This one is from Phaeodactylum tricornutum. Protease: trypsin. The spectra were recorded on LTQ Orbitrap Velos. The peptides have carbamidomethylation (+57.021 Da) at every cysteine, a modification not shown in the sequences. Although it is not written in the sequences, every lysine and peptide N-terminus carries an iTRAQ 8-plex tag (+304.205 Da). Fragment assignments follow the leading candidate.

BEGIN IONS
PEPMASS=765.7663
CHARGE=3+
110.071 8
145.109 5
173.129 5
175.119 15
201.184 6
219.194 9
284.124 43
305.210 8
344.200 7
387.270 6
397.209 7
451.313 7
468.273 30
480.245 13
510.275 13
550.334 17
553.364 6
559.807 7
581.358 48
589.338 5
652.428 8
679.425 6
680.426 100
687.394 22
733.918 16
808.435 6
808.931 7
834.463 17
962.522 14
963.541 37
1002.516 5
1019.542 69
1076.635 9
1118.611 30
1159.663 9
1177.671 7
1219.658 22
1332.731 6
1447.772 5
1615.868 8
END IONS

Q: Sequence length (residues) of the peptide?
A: 17 residues long.

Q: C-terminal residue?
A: Arginine, i.e. R.

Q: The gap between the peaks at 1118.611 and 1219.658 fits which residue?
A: Peak-to-peak difference 101.047; matches threonine (T), residue mass 101.048.

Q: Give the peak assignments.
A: 110.071 Imm-H, 175.119 y1, 284.124 int PAD, 305.210 cleaved tag, 344.200 y5++, 387.270 y3, 397.209 int PADL, 468.273 b1, 510.275 y8++, 550.334 y4, 553.364 a2, 559.807 y9++, 581.358 b2, 652.428 a3, 680.426 b3, 687.394 y5, 808.435 y14++, 808.931 y14++ isotope, 834.463 y6, 962.522 y7, 963.541 b6, 1002.516 y8-NH3, 1019.542 y8, 1076.635 b7, 1118.611 y9, 1159.663 b8-H2O, 1177.671 b8, 1219.658 y10, 1332.731 y11, 1447.772 y12, 1615.868 y14

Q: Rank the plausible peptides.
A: YLVPADLTVGQFHYVIR [almost certain, 99%]

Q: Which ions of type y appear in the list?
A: y1, y3, y4, y5, y6, y7, y8, y9, y10, y11, y12 and y14.

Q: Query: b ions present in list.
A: b1, b2, b3, b6, b7 and b8.

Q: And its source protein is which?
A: Autophagy-related protein (PHATRDRAFT_50303, B7GDM5), residues 49 to 65.

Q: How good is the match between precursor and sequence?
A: Error in ppm: +1.8 (calculated m/z 765.7649).